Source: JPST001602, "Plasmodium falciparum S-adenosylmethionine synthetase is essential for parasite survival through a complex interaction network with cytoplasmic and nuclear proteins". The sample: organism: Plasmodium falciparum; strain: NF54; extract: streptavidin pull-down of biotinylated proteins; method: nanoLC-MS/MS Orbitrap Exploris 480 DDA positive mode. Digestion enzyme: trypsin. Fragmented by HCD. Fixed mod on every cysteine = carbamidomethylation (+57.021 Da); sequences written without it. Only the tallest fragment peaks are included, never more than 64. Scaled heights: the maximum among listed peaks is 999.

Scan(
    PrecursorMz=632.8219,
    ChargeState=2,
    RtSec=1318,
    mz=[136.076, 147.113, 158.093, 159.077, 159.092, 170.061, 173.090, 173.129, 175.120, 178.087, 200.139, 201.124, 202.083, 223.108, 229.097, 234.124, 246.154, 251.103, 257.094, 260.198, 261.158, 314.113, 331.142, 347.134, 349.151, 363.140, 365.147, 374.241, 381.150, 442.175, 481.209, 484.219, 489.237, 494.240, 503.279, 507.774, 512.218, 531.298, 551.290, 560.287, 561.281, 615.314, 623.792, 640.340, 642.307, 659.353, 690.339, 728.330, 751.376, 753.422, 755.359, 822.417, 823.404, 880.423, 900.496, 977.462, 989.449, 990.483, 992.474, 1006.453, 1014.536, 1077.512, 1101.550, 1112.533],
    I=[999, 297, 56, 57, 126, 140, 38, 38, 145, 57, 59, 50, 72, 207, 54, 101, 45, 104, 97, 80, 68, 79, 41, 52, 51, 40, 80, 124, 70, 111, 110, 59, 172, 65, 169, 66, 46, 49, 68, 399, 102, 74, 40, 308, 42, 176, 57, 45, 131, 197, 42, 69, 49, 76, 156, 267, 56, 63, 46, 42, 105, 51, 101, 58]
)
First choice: YSNFIHENIK
ID confidence: high
Alternatives: n/a
PTMs: none | Molecular formula: C58H85N15O17 | Theoretical neutral mass: 1263.6248 Da | Explained intensity: 50% | Cleavages seen: 9 of 9 | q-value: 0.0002 | Measured neutral mass: 1263.629 Da | Order not fixed by the main ion series: none
Peak labels:
imm. Y: 136.076
y1: 147.113
internal SN: 202.083
a2: 223.108
b2: 251.103
y2: 260.198
internal FI: 261.158
internal SNF-H2O: 331.142
b3-H2O: 347.134
internal SNF: 349.151
internal HEN-H2O: 363.140
b3: 365.147
y3: 374.241
internal HEN: 381.150
a4: 484.219
internal IHEN: 494.240
y4: 503.279
y8 2+: 507.774
b4: 512.218
y9 2+: 551.290
y5: 640.340
y6: 753.422
y7: 900.496
y8: 1014.536